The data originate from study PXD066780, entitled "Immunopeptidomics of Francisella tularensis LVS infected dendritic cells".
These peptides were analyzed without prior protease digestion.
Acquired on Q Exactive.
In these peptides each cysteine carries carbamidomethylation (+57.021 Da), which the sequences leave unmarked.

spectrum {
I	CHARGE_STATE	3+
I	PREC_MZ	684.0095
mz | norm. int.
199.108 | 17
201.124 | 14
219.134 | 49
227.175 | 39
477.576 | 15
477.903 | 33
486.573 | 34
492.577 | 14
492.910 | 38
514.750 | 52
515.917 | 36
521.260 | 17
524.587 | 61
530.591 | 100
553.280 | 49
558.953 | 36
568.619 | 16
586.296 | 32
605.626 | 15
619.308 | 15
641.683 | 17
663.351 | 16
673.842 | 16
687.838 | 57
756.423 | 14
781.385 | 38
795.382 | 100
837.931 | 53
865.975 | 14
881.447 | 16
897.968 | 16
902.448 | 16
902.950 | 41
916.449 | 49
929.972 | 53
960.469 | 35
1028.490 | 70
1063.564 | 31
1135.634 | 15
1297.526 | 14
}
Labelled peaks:
219.134	y2+ +SL
586.296	b5+
619.308	b10++
687.838	b11++ +H
795.382	b13++ +TN
916.449	b15++ +IE
201.124	y2-H2O+
Proposed sequence: SNLRDNYRFAHTNIESL, 0.90
Chemical formula: C88H136N28O29
Calculated monoisotopic mass: 2049.0028 Da
Precursor mass error: +1.9 ppm
Share of listed intensity explained: 23%
Bond coverage: 5 of 16
Source protein: Protein disulfide-isomerase A3 (Pdia3, P27773)
Residues: 176-192
Order taken from the database: S1-D5, N6-A10, T12-N13, I14-E15, S16-L17